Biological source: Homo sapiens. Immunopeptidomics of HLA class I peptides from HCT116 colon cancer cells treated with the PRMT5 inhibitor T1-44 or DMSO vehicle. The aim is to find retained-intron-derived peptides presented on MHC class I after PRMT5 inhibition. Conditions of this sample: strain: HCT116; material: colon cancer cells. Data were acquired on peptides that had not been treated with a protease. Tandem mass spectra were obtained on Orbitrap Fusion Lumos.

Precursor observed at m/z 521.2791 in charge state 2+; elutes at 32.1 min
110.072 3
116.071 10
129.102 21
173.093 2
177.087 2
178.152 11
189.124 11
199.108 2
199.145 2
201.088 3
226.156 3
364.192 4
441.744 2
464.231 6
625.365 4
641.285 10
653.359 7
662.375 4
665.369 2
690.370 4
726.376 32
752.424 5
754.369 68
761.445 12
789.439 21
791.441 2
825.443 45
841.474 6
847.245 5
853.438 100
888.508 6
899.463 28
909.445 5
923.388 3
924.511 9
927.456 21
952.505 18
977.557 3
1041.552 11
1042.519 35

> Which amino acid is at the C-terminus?
Residue: alanine (A).

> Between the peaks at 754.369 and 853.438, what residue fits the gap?
A gap of 99.069 fits valine (V), residue mass 99.068.

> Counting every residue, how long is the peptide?
A total of 9 residues.

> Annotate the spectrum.
- y2 +VA, 189.12
- y7, 841.47
- b2 +AE, 201.09
- b5 +HRM(+15.99), 641.29
- b6 +L, 754.37
- b7 +V, 853.44
- b8 +V, 952.51
- b6-CH4SO, 690.37
- b7-CH4SO, 789.44
- b8-CH4SO, 888.51
- a2, 173.09
- a6, 726.38
- a7, 825.44
- a8, 924.51
- prec, 1041.55
- int. VV, 199.15
- Imm-H, 110.07

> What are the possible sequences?
AEHRM(+15.99)LVVA 99%

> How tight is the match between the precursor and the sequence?
By calculation the m/z is 521.2791, which means an error of -0.1 ppm.

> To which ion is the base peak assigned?
The peak at m/z 853.438 is b7: the first 7 residues (AEHRMLV), charge 1+.

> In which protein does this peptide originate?
E3 ubiquitin-protein ligase UBR5 (UBR5, O95071), residues 2639 to 2647.

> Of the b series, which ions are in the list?
b2, b5, b6, b7 and b8.